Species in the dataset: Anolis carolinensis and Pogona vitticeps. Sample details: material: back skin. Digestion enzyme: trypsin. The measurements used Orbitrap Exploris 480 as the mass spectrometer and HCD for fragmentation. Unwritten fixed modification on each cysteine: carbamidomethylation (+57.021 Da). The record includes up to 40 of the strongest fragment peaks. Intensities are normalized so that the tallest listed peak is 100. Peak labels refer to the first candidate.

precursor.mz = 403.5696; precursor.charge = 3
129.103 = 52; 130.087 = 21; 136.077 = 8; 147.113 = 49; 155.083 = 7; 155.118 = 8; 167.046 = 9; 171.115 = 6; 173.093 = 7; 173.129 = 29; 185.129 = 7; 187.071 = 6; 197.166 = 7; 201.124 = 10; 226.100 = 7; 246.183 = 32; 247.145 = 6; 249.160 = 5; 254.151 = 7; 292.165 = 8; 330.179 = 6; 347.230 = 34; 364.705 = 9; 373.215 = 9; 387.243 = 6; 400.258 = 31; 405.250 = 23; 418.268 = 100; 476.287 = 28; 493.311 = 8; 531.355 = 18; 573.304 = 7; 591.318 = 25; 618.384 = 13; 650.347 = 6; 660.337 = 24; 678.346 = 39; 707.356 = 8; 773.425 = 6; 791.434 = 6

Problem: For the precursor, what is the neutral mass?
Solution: Result 1207.687 Da; calc: (m/z − 1.00728) × 3.

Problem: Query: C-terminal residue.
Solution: Lysine, symbol K.

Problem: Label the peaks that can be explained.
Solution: y1-H2O+ 129.103, y1-NH3+ 130.087, imm(Y) 136.077, y1+ 147.113, int AT-H2O 155.083, int AT 173.093, int IA 185.129, int AD 187.071, y4-NH3++ 201.124, y2+ 246.183, b2+ 292.165, y3+ 347.230, b3-H2O+ 387.243, y4-H2O+ 400.258, b3+ 405.250, y4+ 418.268, b4+ 476.287, y5+ 531.355, b5-H2O+ 573.304, b5+ 591.318, y6+ 618.384, b6-H2O+ 660.337, b6+ 678.346, b7-H2O+ 773.425, b7+ 791.434

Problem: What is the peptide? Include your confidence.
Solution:
1) KYIADSLATVK (prob. 0.99)

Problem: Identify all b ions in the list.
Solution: b2, b3, b4, b5, b6 and b7.

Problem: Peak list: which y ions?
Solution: y1, y2, y3, y4, y5 and y6.

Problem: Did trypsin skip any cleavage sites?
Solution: Yes; the enzyme missed 1, after K1.